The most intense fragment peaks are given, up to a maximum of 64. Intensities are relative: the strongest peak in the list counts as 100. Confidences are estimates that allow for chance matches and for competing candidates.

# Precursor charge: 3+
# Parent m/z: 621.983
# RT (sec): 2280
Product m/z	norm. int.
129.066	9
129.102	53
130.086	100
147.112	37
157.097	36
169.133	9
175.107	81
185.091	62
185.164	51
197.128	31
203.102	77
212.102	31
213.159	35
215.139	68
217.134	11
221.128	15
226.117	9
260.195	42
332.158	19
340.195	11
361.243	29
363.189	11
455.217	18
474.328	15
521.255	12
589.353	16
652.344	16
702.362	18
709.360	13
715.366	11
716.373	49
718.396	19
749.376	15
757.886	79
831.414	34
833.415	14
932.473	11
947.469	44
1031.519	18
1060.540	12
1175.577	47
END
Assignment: TTFPNKDLNDEDLTLK
P(correct): 0.99
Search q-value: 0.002
Precursor neutral mass: 1862.927 Da
Peptide ends: one end was not made by the enzyme
Residues the ladder does not order: none
Annotated peaks: 147.112 y1 | 260.195 y2 | 361.243 y3 | 474.328 y4 | 589.353 y5 | 718.396 y6 | 833.415 y7 | 947.469 y8 | 1060.540 y9 | 1175.577 y10 | 652.344 y11(2+) | 709.360 y12(2+) | 757.886 y13(2+) | 831.414 y14(2+) | 203.102 b2 | 1031.519 b9 | 129.102 y1-H2O | 130.086 y1-NH3 | 749.376 y13-NH3(2+) | 185.091 b2-H2O | 332.158 b3-H2O | 175.107 a2 | 197.128 int(LT-H2O) | 212.102 int(PN) | 215.139 int(LT) | 340.195 int(PNK)

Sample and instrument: Sample organism: Xenopus laevis. The study asks which phosphatase dephosphorylates Arpp19 at serine 109 to release Xenopus oocytes from prophase arrest in response to progesterone, and identifies PP2A-B55δ. Proteomic analysis by LC-MS/MS was used in support of this work. The digestion used trypsin. The mass spectrometer was Q Exactive Plus.